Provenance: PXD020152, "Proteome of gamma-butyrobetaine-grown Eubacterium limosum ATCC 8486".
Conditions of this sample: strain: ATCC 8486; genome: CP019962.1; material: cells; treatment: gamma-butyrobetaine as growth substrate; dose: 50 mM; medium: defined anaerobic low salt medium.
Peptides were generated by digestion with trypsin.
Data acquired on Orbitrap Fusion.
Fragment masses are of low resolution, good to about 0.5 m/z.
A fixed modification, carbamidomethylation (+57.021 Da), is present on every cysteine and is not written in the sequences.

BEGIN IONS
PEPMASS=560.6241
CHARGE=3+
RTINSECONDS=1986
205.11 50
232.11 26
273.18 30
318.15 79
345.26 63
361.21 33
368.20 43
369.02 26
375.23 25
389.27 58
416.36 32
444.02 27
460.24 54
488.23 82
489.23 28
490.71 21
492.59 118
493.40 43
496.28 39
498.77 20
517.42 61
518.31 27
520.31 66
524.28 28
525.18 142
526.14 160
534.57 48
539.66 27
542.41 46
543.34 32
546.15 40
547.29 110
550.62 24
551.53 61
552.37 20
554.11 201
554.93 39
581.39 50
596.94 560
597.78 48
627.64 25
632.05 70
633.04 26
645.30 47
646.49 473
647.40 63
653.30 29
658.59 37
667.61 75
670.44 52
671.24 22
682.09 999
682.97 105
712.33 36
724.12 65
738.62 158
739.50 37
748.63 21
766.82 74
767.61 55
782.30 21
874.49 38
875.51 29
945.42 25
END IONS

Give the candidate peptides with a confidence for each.
FGIAVVNEDYHLFR (0.99)

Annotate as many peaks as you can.
205.11 b2, 318.15 b3, 389.27 b4, 488.23 b5, 489.23 b5 M+1, 492.59 y12^3, 547.29 y8^2, 596.94 y9^2, 646.49 y10^2, 682.09 y11^2, 738.62 y12^2, 945.42 b9

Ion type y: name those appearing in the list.
y8, y9, y10, y11 and y12.